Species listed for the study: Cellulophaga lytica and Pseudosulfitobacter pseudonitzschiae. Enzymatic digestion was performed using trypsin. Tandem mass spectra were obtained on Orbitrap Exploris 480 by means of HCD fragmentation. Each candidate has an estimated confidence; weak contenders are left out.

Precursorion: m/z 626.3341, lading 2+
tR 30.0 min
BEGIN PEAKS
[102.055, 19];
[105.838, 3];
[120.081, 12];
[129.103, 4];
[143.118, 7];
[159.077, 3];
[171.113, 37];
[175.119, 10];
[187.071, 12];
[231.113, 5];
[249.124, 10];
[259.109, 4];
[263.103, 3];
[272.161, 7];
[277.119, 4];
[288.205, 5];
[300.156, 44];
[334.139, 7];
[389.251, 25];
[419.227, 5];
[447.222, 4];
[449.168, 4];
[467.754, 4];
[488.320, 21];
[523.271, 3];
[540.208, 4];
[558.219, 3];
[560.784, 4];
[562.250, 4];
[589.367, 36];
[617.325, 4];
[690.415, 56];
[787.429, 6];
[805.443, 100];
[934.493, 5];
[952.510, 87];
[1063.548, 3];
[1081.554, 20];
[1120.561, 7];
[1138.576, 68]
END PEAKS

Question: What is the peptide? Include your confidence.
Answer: LGEFDTTVTLR
Est. probability: 99%
Next best: n/a

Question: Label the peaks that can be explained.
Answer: 102.055 imm. E | 120.081 imm. F | 143.118 a2 | 159.077 GE-CO internal | 171.113 b2 | 175.119 y1 | 187.071 GE internal | 249.124 EF-CO internal | 259.109 EF-H2O internal | 263.103 FD internal | 272.161 a3 | 277.119 EF internal | 288.205 y2 | 300.156 b3 | 334.139 GEF internal | 389.251 y3 | 419.227 a4 | 447.222 b4 | 449.168 GEFD internal | 467.754 y8-H2O++ | 488.320 y4 | 560.784 y10-H2O++ | 562.250 b5 | 589.367 y5 | 617.325 p-H2O++ | 690.415 y6 | 787.429 y7-H2O | 805.443 y7 | 934.493 y8-H2O | 952.510 y8 | 1063.548 y9-H2O | 1081.554 y9 | 1120.561 y10-H2O | 1138.576 y10

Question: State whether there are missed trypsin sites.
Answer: There are none.